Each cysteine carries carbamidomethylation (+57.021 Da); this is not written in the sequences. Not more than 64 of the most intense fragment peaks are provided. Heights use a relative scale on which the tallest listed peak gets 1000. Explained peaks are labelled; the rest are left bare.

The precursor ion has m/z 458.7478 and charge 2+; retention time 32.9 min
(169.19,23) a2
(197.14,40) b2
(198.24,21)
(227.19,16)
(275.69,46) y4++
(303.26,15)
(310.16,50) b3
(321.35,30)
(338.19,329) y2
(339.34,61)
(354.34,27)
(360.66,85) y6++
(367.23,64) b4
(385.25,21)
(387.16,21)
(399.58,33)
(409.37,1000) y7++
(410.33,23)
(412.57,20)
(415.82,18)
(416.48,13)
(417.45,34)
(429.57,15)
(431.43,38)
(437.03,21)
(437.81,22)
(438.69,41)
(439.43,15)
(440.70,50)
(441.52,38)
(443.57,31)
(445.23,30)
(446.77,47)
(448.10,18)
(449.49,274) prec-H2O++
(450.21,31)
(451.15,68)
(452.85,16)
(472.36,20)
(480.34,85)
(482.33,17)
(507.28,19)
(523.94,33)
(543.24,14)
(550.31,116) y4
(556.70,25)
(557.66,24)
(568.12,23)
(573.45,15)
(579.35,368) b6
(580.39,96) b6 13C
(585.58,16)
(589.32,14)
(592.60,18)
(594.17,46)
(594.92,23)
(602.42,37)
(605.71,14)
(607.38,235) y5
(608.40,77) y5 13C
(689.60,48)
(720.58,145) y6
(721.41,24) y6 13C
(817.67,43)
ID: VPLGPDYR, almost certain, 99%
Calculated mass: 915.4814 Da
Precursor mass error: -0.4 ppm
Matched intensity: 68%
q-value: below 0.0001
Residues the ladder does not order: P5-D6, Y7-R8

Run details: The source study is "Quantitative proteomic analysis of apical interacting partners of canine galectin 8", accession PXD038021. The sample was sourced from Canis lupus familiaris. Sample conditions: treatment: GST-galectin 8 pull-down; extract: apical biotinylation and two-step affinity purification. enzyme=trypsin. The mass spectrometer used was LTQ Orbitrap Elite, with CID as the fragmentation method. Fragments were measured at unit resolution, so match them within 0.5 m/z.